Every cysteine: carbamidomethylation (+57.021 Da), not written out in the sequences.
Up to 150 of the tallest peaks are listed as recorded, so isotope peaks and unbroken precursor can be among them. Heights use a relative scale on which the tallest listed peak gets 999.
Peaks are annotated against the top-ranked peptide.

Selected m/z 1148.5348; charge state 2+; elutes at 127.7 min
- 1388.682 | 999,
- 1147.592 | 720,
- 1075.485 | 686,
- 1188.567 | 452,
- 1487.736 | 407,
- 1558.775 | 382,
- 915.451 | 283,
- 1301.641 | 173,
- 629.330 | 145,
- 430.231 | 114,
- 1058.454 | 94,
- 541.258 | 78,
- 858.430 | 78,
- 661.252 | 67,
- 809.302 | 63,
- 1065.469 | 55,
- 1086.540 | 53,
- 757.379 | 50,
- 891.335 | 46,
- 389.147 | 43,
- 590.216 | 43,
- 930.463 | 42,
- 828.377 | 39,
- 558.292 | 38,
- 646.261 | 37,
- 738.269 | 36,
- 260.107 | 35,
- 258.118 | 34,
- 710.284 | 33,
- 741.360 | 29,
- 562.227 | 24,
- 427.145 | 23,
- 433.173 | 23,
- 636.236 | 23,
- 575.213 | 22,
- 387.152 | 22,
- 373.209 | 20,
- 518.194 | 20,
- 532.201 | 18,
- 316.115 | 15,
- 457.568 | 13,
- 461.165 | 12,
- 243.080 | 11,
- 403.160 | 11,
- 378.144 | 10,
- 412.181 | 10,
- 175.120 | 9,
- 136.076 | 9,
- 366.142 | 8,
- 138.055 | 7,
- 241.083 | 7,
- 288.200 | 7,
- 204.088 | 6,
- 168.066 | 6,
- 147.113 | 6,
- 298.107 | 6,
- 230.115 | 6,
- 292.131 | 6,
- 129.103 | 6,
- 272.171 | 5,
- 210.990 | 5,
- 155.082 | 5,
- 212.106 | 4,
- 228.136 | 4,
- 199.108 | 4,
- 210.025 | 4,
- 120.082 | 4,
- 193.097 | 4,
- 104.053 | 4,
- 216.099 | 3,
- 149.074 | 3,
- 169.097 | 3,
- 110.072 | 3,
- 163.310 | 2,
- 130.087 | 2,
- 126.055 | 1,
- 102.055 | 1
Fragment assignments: 102.055 E immonium, 104.053 M immonium, 129.103 y1-H2O, 130.087 y1-NH3, 136.076 Y immonium, 147.113 y1, 155.082 internal GP, 230.115 internal TQ, 243.080 b2-NH3, 260.107 b2, 292.131 internal GYA, 316.115 internal EEG, 373.209 y3, 387.152 internal QEE, 389.147 b3, 412.181 internal QGPE, 430.231 y4, 518.194 b4, 541.258 y5-NH3, 558.292 y5, 575.213 b5, 629.330 y6, 710.284 a6, 738.269 b6, 757.379 y7, 809.302 b7, 858.430 y8, 915.451 y9, 1058.454 y10-NH3, 1075.485 y10, 1188.567 y11, 1301.641 y12, 1388.682 y13, 1487.736 y14, 1558.775 y15
Leading candidate: MQEEGYAVSLICGTQAQGPEK
Assignment confidence: 99%
Modifications: only the fixed ones
Theoretical neutral mass: 2295.0511 Da
Backbone bonds with an ion: 18 of 20
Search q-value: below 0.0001
From protein: RNA helicase (BN1205_051370, B6KQ13)
Residues: 427-447
Neutral mass: 2295.055 Da
Order not shown by the fragments: M1-Q2, P19-E20

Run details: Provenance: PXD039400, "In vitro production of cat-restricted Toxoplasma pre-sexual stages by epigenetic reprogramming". Organisms in this study: Homo sapiens and Toxoplasma gondii RH. The sample: strain: RH AP2XII-1 mAID / AP2XI-2 mAID; material: infected human foreskin fibroblast cells; genotype: AP2XII-1 and AP2XI-2 conditional double knockdown (auxin-inducible degron); treatment: indole-3-acetic acid (AP2 depletion); time: 48 h; medium: DMEM with 10% fetal bovine serum. Proteins were digested with trypsin. Acquired on Q Exactive HF.